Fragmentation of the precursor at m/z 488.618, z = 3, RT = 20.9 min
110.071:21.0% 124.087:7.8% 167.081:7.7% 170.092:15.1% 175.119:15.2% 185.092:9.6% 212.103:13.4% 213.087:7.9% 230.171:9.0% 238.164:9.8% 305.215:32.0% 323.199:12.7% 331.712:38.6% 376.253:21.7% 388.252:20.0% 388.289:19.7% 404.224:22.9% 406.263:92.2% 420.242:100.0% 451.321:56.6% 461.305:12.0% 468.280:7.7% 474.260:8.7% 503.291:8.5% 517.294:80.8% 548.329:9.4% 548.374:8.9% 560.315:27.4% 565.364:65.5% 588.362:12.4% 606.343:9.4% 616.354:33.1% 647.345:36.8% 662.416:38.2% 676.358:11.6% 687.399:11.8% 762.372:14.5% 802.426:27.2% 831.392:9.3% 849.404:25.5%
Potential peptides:
- [+304.2071]-DPVADPNK[+304.2071] [almost certain]
Chemical formula: C52[13C]14H108N12[15N]4O20
Cleavages seen: 6 of 7
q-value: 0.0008
Protein match: Nicotinamide phosphoribosyltransferase (NAMPT, P43490)
Location: 416-423
Organism: Homo sapiens
Residues the ladder does not order: V3-A4
Fragment annotation: y1+ = 451.321, y2+ = 565.364, y3+ = 662.416, y3++ = 331.712, b1+ = 420.242, b2+ = 517.294, b4+ = 687.399, b5+ = 802.426, y3-NH3++ = 323.199, internal DP-CO = 185.092, internal PN = 212.103, internal DP = 213.087, whole tag = 305.215

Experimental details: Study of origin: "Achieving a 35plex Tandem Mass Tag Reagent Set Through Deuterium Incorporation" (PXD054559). This sample is of Homo sapiens origin. Digested with trypsin. Fragmentation type: HCD.